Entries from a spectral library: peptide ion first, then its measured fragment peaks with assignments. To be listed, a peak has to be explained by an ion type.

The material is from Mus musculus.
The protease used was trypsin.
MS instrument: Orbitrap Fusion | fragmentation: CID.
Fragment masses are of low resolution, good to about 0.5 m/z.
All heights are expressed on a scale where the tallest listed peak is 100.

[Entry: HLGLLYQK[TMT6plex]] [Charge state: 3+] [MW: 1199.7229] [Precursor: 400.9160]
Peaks
136.30; 21 <imm. Y>
253.04; 50 <y2²⁺>
334.58; 54 <y3²⁺>
349.63; 52 <b6²⁺>
376.43; 67 <y1>
377.45; 12 <y1 iso1>
391.00; 3 <y4²⁺>
395.10; 6 <precursor-H2O³⁺>
413.61; 46 <b7²⁺>
421.39; 7 <b4>
422.44; 3 <b4 iso1>
487.39; 9 <y2-NH3>
488.44; 2 <y2-NH3 iso1>
504.43; 54 <y2>
505.62; 15 <y2 iso1>
534.41; 100 <b5>
535.57; 34 <b5 iso1>
697.32; 29 <b6>
//
How sure: fairly confident

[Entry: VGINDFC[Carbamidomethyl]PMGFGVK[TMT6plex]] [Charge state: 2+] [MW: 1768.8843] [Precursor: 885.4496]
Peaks
376.43; 41 <y1>
377.43; 6 <y1 iso1>
475.47; 5 <y2>
481.30; 6 <b5-H2O>
499.39; 10 <b5>
532.43; 44 <y3>
533.45; 13 <y3 iso1>
628.36; 4 <b6-H2O>
629.30; 8 <b6-NH3>
646.31; 9 <b6>
679.43; 12 <y4>
680.40; 5 <y4 iso1>
736.49; 34 <y5>
751.00; 12 <y11²⁺>
788.25; 9 <b7-H2O>
789.23; 18 <b7-NH3>
790.31; 7 <b7-NH3 iso1>
806.27; 24 <b7>
807.57; 30 <y12²⁺>
867.55; 12 <y6>
876.52; 16 <precursor-H2O²⁺>
964.50; 100 <y7>
965.50; 72 <y7 iso1>
1017.31; 4 <b9-NH3>
1034.22; 12 <b9>
1035.25; 7 <b9 iso1>
1124.50; 41 <y8>
1125.53; 33 <y8 iso1>
1238.38; 12 <b11>
1239.42; 9 <b11 iso1>
1271.42; 14 <y9>
1272.48; 13 <y9 iso1>
1386.48; 7 <y10>
1387.47; 4 <y10 iso1>
1394.41; 15 <b13>
1395.43; 15 <b13 iso1>
//
How sure: confident

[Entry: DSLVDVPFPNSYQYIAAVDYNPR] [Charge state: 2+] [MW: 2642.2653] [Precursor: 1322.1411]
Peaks
549.37; 30 <y4>
611.21; 12 <b6-H2O>
629.22; 38 <b6>
664.22; 68 <y5>
665.19; 19 <y5 iso1>
763.34; 21 <y6>
834.44; 31 <y7>
886.01; 16 <y15²⁺>
905.41; 50 <y8>
906.41; 12 <y8 iso1>
959.37; 11 <y16²⁺>
1008.06; 100 <y17²⁺>
1018.35; 25 <y9>
1057.64; 35 <y18²⁺>
1181.40; 20 <y10>
1182.46; 17 <y10 iso1>
1309.58; 12 <y11>
1462.46; 17 <b13>
1559.58; 13 <y13>
1625.59; 13 <b14>
1738.53; 35 <b15>
1739.52; 16 <b15 iso1>
1770.59; 55 <y15>
1771.63; 39 <y15 iso1>
1809.63; 11 <b16>
1810.70; 11 <b16 iso1>
1880.62; 14 <b17>
1979.69; 34 <b18>
1980.77; 25 <b18 iso1>
//
How sure: confident